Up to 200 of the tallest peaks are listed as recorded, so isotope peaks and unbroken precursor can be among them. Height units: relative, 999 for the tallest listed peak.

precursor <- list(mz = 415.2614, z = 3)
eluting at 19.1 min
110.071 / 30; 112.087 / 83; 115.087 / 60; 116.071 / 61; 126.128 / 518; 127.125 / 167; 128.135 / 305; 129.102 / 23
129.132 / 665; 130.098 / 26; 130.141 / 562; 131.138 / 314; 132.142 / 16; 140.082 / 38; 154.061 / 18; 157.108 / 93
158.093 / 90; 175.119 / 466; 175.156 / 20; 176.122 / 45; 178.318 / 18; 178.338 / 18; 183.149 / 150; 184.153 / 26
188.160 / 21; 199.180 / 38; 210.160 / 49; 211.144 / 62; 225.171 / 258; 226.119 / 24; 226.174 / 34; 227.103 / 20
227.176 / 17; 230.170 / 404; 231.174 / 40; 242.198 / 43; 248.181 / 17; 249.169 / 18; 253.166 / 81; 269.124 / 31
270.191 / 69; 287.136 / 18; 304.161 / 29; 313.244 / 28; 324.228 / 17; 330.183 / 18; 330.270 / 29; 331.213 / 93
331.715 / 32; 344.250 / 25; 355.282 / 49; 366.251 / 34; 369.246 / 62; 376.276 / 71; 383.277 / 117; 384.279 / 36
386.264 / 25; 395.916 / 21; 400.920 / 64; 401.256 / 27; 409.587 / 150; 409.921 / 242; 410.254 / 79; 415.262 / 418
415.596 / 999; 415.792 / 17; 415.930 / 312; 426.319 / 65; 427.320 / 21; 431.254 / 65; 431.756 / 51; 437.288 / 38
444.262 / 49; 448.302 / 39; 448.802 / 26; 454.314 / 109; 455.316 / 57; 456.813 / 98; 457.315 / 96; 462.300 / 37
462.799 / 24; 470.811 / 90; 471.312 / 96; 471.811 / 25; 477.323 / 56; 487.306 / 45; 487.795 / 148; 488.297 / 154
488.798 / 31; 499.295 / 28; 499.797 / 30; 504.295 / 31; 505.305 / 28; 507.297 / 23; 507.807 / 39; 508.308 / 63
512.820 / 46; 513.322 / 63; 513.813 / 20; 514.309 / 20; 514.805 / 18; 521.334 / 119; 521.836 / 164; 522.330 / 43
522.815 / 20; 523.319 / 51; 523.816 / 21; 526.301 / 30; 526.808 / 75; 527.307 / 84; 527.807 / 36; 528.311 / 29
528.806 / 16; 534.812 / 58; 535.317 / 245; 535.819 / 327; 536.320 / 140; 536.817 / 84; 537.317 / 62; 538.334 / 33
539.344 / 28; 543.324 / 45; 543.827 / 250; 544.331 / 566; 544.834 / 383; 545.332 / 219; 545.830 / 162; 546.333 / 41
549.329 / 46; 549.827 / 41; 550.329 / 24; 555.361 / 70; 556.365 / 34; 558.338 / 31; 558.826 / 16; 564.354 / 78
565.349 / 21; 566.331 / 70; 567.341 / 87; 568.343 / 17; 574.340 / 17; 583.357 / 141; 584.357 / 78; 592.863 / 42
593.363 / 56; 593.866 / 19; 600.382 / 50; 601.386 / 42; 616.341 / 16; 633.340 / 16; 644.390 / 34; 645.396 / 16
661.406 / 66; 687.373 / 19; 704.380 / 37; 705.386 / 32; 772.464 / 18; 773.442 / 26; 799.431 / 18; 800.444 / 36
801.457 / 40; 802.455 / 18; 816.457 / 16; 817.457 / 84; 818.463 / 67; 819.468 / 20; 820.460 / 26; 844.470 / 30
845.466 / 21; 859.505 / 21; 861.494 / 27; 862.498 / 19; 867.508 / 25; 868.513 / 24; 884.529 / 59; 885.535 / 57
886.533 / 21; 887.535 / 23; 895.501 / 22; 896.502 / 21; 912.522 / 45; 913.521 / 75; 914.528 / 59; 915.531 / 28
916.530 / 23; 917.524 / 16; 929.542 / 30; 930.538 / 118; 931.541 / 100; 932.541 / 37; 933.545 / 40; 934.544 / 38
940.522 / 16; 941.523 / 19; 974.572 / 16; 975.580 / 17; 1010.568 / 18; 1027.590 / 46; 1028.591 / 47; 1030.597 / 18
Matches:
  RLLAEK(+229.16)ER [near certain, 99%]
Mods: a TMT 6/10/11-plex tag on K6 | Elemental formula: C51[13C]4H99N16[15N]O15 | Monoisotopic mass: 1242.7611 Da | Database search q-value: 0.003 | Protein: Prelamin-A/C (LMNA, P02545) | Organism: Homo sapiens | Residues the ladder does not order: R1-L2
Ions assigned:
- tag reporter, 129.132
- tag reporter, 130.141
- tag reporter, 126.128
- y1, 175.119
- parent^3, 415.262
- intact tag, 230.170
- y7-NH3^2, 535.819
- tag reporter, 131.138
- tag reporter, 128.135
- tag reporter, 127.125
- y6^2 iso1, 488.297
- parent-NH3^3, 409.587
- y6^2, 487.795
- b5, 583.357
- y7-NH3^2 iso1, 536.320
- b3, 383.277
- b4, 454.314
- b6^2 iso1, 471.312
- y3^2, 331.213
- y1-H2O, 157.108
- b6^2, 470.811
- y1-NH3, 158.093
- y7-NH3^2 iso2, 536.817
- immonium R-NH3, 112.087
- b2-NH3, 253.166
- b5 iso1, 584.357
- b5-NH3, 566.331
- a5, 555.361
- b2, 270.191
- a4, 426.319
- y5^2, 431.254
- y7-NH3^2 iso3, 537.317
- b4 iso1, 455.316
- y5^2 iso1, 431.756
- a3, 355.282
- y1 iso1, 176.122
- a2, 242.198
- intact tag iso1, 231.174
- b4-NH3, 437.288
- b6-NH3^2, 462.300
- b3 iso1, 384.279
- a5 iso1, 556.365
- y3-NH3, 644.390
- b3-NH3, 366.251
- y3^2 iso1, 331.715
- y6^2 iso2, 488.798
- y5-NH3, 844.470
- y2, 304.161
- y5, 861.494
- y4-NH3, 773.442
- b6^2 iso2, 471.811
- b6-NH3^2 iso1, 462.799
- y5-NH3 iso1, 845.466
- b5-H2O, 565.349
- a4 iso1, 427.320
- y5 iso1, 862.498
- y2-NH3, 287.136
- tag reporter iso1, 132.142
- y3-NH3 iso1, 645.396

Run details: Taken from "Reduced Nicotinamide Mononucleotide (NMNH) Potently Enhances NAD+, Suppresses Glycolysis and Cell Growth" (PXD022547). Material from Homo sapiens was analysed. Recorded for this sample: material: cultured cells. The protein sample was treated with trypsin for digestion. MS/MS on Orbitrap Fusion Lumos, fragmentation by HCD.